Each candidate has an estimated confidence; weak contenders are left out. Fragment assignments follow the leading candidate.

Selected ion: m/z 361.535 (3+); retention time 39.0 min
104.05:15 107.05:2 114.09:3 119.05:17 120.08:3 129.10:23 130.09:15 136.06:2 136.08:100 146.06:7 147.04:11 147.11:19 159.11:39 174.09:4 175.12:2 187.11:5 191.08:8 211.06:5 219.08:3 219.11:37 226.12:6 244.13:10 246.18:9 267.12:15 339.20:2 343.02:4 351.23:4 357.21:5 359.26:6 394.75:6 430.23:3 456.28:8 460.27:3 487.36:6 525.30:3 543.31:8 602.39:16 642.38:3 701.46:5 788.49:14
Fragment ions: y1 147.11, y2 246.18, y3 359.26, y4 487.36, y5 602.39, y6 701.46, y6++ 351.23, y7 788.49, y7++ 394.75, y8++ 460.27, y1-H2O 129.10, y1-NH3 130.09, a2 267.12, int(SV-CO) 159.11, int(SV) 187.11, int(MS-CO) 191.08, int(MS) 219.08, int(DK) 244.13, int(DKI) 357.21, int(SVDK) 430.23, int(VDKI) 456.28, Imm-M 104.05, Imm-Y 136.08
Candidates, best first: {"YMSVDKIVK": "99%"}
Chemical formula: C49H83N11O14S; Calculated mass: 1081.5842 Da; Explained intensity: 74%; Protein: Electron transfer flavoprotein small subunit (etfB1, Q188I4); Position in protein: 187-195

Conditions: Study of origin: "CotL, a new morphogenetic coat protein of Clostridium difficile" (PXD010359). The specimen is from Clostridioides difficile 630. Proteins were proteolysed with trypsin. Acquired on Q Exactive HF with HCD.